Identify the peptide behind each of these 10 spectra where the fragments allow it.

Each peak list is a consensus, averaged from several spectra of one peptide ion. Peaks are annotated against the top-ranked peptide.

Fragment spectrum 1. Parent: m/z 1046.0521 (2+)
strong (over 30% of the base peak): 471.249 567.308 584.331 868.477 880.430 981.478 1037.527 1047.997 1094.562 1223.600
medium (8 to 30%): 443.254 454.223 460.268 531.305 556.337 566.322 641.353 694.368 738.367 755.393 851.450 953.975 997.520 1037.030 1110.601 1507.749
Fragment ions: y4 at 460.268, y5 at 531.305, y6 at 694.368, y8 at 880.430, y9 at 981.478, y10 at 1094.562, y11 at 1223.600, y14 at 1507.749, y18²⁺ at 953.975, b5 at 471.249, b6 at 584.331, b7 at 641.353, b8 at 755.393, b9 at 868.477, b10 at 997.520, b11 at 1110.601, b5-NH3 at 454.223, b6-H2O at 566.322, b6-NH3 at 567.308, b8-NH3 at 738.367, b9-NH3 at 851.450, a5 at 443.254, a6 at 556.337, precursor-H2O²⁺ at 1037.030, precursor-NH3²⁺ at 1037.527
Candidate sequences:
- ALTNAIGNLEITGEYAEALK - near certain
Modified residues: none | Theoretical neutral mass: 2090.0895 Da | Order taken from the database: A1-L2, T3-A5, G13-E14, E17-K20

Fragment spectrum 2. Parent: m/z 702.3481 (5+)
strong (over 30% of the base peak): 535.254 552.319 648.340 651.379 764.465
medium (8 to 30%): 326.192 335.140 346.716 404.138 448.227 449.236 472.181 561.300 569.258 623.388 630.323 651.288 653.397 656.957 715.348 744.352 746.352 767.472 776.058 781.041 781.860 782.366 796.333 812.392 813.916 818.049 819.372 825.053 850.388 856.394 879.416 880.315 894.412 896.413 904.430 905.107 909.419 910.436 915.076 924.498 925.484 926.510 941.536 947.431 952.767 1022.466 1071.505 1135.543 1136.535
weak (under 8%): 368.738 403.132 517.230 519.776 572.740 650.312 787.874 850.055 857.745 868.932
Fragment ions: y2 at 335.140, y3 at 448.227, y4 at 535.254, y5 at 648.340, y7 at 894.412, y8 at 1022.466, y9 at 1135.543, y13²⁺ at 812.392, y14²⁺ at 868.932, y19³⁺ at 781.041, b6 at 552.319, b7 at 651.379, b7²⁺ at 326.192, b8 at 764.465, b9 at 924.498, b10²⁺ at 519.776, b24³⁺ at 910.436, y4-H2O at 517.230, y5-H2O at 630.323, a7 at 623.388, y9 iso1 at 1136.535
Candidate sequences:
- ALRPGGVLC(cam)NQ(deam)AESMWLHTHLIQDMLSIC(cam)R - toss-up
- ALRPGGVLC(cam)N(deam)QAESMWLHTHLIQDMLSIC(cam)R - toss-up

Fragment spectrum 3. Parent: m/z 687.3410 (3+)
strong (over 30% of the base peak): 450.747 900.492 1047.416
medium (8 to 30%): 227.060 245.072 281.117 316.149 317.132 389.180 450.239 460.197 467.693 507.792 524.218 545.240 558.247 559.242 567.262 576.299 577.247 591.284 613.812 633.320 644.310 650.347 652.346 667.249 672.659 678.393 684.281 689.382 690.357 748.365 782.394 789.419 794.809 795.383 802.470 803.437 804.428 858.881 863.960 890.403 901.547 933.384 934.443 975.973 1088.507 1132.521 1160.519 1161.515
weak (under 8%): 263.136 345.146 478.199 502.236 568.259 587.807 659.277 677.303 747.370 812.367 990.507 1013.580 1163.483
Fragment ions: y4 at 478.199, y5 at 591.284, y6 at 690.357, y7 at 803.437, y8 at 900.492, y8²⁺ at 450.747, y9 at 1013.580, b4 at 545.240, b5 at 644.310, b7 at 933.384, b8 at 1047.416, b8²⁺ at 524.218, b9 at 1160.519, y4-H2O at 460.197, b11-NH3²⁺ at 677.303, a9 at 1132.521, y7 iso1 at 804.428, b9 iso1 at 1161.515
Candidate sequences:
- DLC(cam)RVC(cam)ENIPIVLC(cam)GNK - near certain
Modified residues: carbamidomethylation on C3, carbamidomethylation on C6 and carbamidomethylation on C14 | Theoretical neutral mass: 2059.0013 Da | Order taken from the database: D1-R4, C6-E7, C14-K17

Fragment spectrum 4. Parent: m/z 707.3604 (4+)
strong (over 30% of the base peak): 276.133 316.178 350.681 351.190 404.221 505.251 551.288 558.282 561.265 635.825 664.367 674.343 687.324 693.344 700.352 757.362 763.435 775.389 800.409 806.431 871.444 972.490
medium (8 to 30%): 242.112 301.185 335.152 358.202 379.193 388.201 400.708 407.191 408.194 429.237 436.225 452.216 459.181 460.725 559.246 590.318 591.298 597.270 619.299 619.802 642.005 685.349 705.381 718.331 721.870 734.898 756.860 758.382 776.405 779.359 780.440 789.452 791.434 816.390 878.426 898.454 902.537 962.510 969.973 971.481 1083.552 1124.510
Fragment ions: y3 at 301.185, y4 at 358.202, y5 at 429.237, y6 at 558.282, y7 at 687.324, y8 at 800.409, y8²⁺ at 400.708, y9 at 871.444, y9²⁺ at 436.225, y10 at 972.490, y15²⁺ at 721.870, b3 at 407.191, b5 at 561.265, b6 at 674.343, b7 at 775.389, b7²⁺ at 388.201, b9²⁺ at 505.251, b10 at 1124.510, b11²⁺ at 619.299, b13²⁺ at 756.860, b8-H2O²⁺ at 460.725, b18-NH3²⁺ at 969.973, a3 at 379.193, int(FQ) at 276.133, b11²⁺ iso1 at 619.802, b13²⁺ iso1 at 757.362, b7 iso1 at 776.405
Candidate sequences:
- DKYPGITYADLFQLASATAIEEAGGPK - near certain
Modified residues: none | Theoretical neutral mass: 2825.4123 Da | Order taken from the database: D1-Y3, P4-G5, Y8-A9, L14-A17, G25-K27

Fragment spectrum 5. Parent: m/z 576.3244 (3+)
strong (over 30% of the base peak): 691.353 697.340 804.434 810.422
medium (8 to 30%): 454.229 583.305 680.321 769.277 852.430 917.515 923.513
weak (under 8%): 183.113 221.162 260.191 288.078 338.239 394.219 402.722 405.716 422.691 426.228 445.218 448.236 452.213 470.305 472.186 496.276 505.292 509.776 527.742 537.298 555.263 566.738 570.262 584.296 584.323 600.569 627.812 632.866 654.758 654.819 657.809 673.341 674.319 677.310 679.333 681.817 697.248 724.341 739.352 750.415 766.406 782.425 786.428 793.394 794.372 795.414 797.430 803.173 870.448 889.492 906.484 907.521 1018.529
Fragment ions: y2 at 260.191, y5 at 505.292, y7 at 691.353, y8 at 804.434, y8²⁺ at 402.722, y9 at 917.515, b5 at 583.305, b6 at 697.340, b7 at 810.422, b7²⁺ at 405.716, b8 at 923.513, y7-H2O at 673.341, y7-NH3 at 674.319, y8-H2O at 786.428, b6-H2O at 679.333, b6-NH3 at 680.321, b7-NH3 at 793.394, b8-NH3 at 906.484, a7 at 782.425, int(PENL) at 454.229
Candidate sequences:
- DLKPENLLLDASGTLK - very likely
Modified residues: none | Theoretical neutral mass: 1725.9513 Da | Order taken from the database: D1-E5, D10-A11, S12-T14, L15-K16

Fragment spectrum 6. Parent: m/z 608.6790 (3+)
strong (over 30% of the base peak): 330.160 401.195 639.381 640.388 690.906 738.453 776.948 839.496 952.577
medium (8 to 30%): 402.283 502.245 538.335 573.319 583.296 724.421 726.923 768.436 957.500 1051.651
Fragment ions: y4 at 538.335, y5 at 639.381, y6 at 738.453, y7 at 839.496, y8 at 952.577, y9 at 1051.651, y11²⁺ at 640.388, y12²⁺ at 690.906, y14²⁺ at 776.948, y14-NH3²⁺ at 768.436, int(TDL) at 330.160, int(ATDL) at 401.195
Candidate sequences:
- DGVTATDLVLTVTHILR - near certain
Modified residues: none | Theoretical neutral mass: 1823.0153 Da | Order taken from the database: D1-V3, T4-A5, D7-L8, H14-R17

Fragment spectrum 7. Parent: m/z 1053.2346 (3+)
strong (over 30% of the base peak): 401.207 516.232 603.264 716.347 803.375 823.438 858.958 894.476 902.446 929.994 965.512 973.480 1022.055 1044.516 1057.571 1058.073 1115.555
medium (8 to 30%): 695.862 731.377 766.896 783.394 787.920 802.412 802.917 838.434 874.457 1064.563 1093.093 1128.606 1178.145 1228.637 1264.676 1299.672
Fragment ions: y3 at 401.207, y4 at 516.232, y5 at 603.264, y6 at 716.347, y7 at 803.375, y8 at 902.446, y9 at 973.480, y10 at 1044.516, y11 at 1115.555, y12 at 1228.637, y13 at 1299.672, b8 at 783.394, b11 at 1064.563, b13 at 1264.676
Candidate sequences:
- ALPPAADFPALSLPAAAAAAAALAAAVSLSDPER - very likely
Modified residues: none | Theoretical neutral mass: 3156.6819 Da | Order taken from the database: A1-F8, P9-L11, S12-L13, P14-A21, P32-R34

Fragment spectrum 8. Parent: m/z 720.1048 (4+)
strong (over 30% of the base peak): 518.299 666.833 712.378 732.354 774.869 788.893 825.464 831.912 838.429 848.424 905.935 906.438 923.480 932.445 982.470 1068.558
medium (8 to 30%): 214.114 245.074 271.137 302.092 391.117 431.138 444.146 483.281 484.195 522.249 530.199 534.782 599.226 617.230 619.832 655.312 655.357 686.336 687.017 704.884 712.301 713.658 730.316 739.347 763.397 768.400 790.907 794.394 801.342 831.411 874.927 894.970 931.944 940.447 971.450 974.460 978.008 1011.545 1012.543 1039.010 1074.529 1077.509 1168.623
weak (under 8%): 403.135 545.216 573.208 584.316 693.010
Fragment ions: y5 at 655.312, y6 at 768.400, y8 at 940.447, y9 at 1077.509, y13²⁺ at 739.347, y14²⁺ at 774.869, y15²⁺ at 831.411, y16²⁺ at 874.927, y17²⁺ at 931.944, y18²⁺ at 982.470, y19²⁺ at 1039.010, y19³⁺ at 693.010, y20²⁺ at 1074.529, b3 at 302.092, b4 at 431.138, b5 at 530.199, b6 at 617.230, b7 at 730.316, b6-H2O at 599.226, b7-H2O at 712.301, a4 at 403.135, y15²⁺ iso1 at 831.912, y17²⁺ iso1 at 932.445
Candidate sequences:
- DADEVSLALTNSIASEALHGDISQHQR - near certain
Modified residues: none | Theoretical neutral mass: 2876.3900 Da | Taxon: Zea mays | Order taken from the database: D1-D3, S15-L18, G20-D21, S23-R27

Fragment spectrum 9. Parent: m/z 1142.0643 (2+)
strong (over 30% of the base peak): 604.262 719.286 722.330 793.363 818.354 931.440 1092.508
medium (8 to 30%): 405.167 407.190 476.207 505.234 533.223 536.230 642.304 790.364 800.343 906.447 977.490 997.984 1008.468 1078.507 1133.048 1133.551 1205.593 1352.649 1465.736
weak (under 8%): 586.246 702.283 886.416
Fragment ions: y3 at 407.190, y4 at 536.230, y6 at 722.330, y7 at 793.363, y8 at 906.447, y9 at 977.490, y10 at 1092.508, y11 at 1205.593, y12 at 1352.649, y13 at 1465.736, b4 at 405.167, b5 at 476.207, b6 at 533.223, b7 at 604.262, b8 at 719.286, b9 at 818.354, b10 at 931.440, b11 at 1078.507, b7-H2O at 586.246, b9-H2O at 800.343, a6 at 505.234, a9 at 790.364, precursor-H2O²⁺ at 1133.048, precursor-NH3²⁺ at 1133.551
Candidate sequences:
- AFADAGADVLFIDALASVEEMK - near certain
Modified residues: none | Theoretical neutral mass: 2282.1141 Da | Order taken from the database: A1-D4, S17-V18, E20-K22

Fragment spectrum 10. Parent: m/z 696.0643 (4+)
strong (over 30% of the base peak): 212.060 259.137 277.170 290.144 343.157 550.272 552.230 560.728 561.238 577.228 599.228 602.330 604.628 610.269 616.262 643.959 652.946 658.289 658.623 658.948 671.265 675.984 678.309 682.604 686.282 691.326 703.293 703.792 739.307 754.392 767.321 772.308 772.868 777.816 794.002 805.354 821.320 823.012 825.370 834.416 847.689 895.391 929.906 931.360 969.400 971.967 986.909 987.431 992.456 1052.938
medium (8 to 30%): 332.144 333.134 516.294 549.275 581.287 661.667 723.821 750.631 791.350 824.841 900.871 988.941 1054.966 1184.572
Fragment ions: y2 at 290.144, y5 at 671.265, y6 at 772.308, y9²⁺ at 560.728, y10²⁺ at 610.269, y12²⁺ at 703.293, y13²⁺ at 767.321, y17²⁺ at 986.909, y17³⁺ at 658.289, b6 at 678.309, y9-NH3²⁺ at 552.230, y16-NH3²⁺ at 929.906, b7-H2O at 791.350, int(LDN) at 343.157, y9²⁺ iso1 at 561.238, y17³⁺ iso1 at 658.623, y17³⁺ iso2 at 658.948, y12²⁺ iso1 at 703.792
Candidate sequences:
- AIMAQYMPLDNQGEVPNHTHDEDR - very likely
Modified residues: none | Theoretical neutral mass: 2780.2283 Da | Order taken from the database: A1-Y6, P8-N11, G13-E14, P16-H18, H20-E22, D23-R24

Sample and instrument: Sample organism: Zea mays. Fragmentation was done with CID.